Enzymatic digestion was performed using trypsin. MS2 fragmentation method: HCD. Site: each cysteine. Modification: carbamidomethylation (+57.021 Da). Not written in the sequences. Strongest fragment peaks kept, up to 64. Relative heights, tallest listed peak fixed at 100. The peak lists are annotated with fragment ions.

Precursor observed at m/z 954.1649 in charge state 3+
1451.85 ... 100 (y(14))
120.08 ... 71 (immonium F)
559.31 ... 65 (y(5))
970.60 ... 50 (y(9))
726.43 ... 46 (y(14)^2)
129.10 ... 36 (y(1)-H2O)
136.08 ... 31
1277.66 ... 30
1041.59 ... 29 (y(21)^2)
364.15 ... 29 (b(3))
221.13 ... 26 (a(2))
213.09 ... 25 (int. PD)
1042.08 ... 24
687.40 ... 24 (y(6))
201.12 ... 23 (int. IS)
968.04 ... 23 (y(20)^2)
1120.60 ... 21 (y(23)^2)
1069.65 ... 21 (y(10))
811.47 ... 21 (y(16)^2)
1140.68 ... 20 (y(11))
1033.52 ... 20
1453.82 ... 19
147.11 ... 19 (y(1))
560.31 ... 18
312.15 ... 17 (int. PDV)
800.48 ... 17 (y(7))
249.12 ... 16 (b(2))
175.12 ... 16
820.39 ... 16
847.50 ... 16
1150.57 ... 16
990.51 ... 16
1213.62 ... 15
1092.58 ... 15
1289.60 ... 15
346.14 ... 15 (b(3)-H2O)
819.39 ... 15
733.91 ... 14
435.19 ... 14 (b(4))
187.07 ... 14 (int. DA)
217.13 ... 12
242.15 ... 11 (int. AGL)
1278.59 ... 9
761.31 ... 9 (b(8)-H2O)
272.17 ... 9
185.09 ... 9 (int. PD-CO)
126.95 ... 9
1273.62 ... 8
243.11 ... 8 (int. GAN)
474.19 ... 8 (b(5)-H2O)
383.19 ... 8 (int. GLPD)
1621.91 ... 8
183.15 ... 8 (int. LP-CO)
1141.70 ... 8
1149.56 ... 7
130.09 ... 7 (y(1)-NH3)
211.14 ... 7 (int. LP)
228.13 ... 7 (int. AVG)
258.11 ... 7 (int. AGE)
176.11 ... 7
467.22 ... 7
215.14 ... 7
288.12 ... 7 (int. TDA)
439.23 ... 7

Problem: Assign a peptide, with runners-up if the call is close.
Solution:
- FTDAGEGTFGANAGLPDVAVGLLKPISDK (99%)

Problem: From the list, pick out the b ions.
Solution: b2, b3 and b4.